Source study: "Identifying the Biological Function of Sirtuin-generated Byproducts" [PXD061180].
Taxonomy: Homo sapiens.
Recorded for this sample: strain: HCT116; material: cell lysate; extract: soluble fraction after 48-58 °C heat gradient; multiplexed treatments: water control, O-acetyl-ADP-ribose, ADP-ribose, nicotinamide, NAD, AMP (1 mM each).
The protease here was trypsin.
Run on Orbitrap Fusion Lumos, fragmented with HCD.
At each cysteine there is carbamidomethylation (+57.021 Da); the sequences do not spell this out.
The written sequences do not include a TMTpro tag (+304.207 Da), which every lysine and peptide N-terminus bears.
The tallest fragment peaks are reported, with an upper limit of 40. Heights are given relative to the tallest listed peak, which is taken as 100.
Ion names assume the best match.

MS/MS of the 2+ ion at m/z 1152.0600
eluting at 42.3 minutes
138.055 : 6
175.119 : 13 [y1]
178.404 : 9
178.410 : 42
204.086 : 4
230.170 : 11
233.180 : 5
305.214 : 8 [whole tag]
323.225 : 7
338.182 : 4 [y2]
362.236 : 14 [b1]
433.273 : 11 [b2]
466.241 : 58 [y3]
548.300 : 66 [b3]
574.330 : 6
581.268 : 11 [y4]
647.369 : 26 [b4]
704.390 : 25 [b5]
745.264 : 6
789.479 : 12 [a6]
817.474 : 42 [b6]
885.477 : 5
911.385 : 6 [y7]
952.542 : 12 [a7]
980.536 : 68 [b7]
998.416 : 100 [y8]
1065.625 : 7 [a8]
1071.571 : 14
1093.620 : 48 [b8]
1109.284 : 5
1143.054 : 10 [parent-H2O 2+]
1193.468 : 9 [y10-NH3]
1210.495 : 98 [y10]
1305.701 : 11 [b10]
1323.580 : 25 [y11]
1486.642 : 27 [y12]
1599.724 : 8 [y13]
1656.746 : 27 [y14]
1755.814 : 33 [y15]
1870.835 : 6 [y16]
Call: GADVGLYIPDSSNEDQYR - very strong
Modifications: only the fixed ones; Molecular formula: C93[13C]7H152N24[15N]2O36; Monoisotopic mass: 2302.1038 Da; Precursor mass error: +0.7 ppm; Explained intensity: 87%; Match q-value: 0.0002; Protein: Mediator of RNA polymerase II transcription subunit 13-like (MED13L, Q71F56); Protein positions: 1142-1159; Precursor neutral mass: 2302.105 Da; Residues the ladder does not order: P9-D10, S12-E14